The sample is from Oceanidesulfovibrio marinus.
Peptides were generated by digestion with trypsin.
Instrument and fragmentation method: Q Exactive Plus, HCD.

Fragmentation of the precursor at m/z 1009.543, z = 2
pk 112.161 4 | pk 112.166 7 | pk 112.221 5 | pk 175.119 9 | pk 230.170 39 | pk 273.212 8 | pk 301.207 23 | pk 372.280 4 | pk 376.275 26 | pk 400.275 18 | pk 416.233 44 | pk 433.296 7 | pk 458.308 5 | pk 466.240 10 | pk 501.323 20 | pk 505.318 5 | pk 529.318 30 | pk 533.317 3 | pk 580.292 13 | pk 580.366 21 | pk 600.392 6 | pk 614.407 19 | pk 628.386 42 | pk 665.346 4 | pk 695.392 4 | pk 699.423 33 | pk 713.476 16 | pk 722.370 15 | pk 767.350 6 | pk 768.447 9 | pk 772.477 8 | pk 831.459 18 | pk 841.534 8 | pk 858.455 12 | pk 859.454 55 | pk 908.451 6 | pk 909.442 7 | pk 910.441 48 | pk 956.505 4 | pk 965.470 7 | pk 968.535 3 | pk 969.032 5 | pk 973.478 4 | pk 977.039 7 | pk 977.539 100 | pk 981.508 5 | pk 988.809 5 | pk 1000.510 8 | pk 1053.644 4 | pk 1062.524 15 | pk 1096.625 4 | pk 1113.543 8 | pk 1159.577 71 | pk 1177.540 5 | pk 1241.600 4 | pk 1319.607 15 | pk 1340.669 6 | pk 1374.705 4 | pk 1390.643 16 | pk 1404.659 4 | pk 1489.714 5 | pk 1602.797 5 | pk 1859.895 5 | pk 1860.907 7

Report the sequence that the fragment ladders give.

The 2+ precursor at m/z 1009.543 corresponds to a neutral mass of 2017.071 Da.

y series read C-terminus first; origin at water plus a proton (19.018):
y1 376.275: +357.257 = K(+229.16)
y2 433.296: +57.021 = G
y3 580.366: +147.070 = F
y4 695.392: +115.026 = D
y5 858.455: +163.063 = Y
y6 973.478: +115.023 = D
y8 1177.540: +204.062 = possibly G + M(+15.99) (order not shown)
y10 1404.659: +227.119 = possibly A + R, or L/I + N, or Q + V (order not shown)
From the last y ion up to MH+: 613.42 = a gap, not read here

b series, N-terminal residue first, counted from a proton (1.007):
b1 301.207: +300.200 = A with the terminal +229.16
b2 400.275: +99.068 = V
b3 501.323: +101.048 = T
b4 614.407: +113.084 = L/I
b5 713.476: +99.069 = V
b6 841.534: +128.058 = Q

Together the steps give (tmt)-AVTLVQ<gap 204.062>DYDFGK(tmt), with each open stretch written as its mass. I and L are not distinguished.

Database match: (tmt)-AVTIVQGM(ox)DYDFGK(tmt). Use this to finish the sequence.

204.062 = GM(ox) (calculated 204.057)
Peptide mass: 2017.060 Da (calculated).

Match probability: 0.99
Fragment assignments: 977.539: precursor-64(2+) | 230.170: cleaved tag | 376.275: y1 | 301.207: b1 | 580.366: y3 | 501.323: b3 | 614.407: b4 | 400.275: b2 | 713.476: b5 | 858.455: y5 | 841.534: b6 | 1113.543: y8-64 | 273.212: a1 | 433.296: y2 | 1340.669: y10-64 | 1177.540: y8 | 695.392: y4 | 1096.625: b9-64 | 1241.600: y9-64 | 1374.705: b11-64 | 1404.659: y10 | 372.280: a2 | 973.478: y6
Probably co-isolated: (tmt)-ADLVAC(cam)PPGWGC(cam)EK(tmt)/2 at m/z 1009.52, with 416.233: b2 | 505.318: y2 | 529.318: b3 | 628.386: b4 | 665.346: y3 | 699.423: b5 | 722.370: y4 | 859.454: b6 | 908.451: y5 | 956.505: b7 | 965.470: y6 | 1062.524: y7 | 1159.577: y8 | 1319.607: y9 | 1390.643: y10 | 1489.714: y11 | 1602.797: y12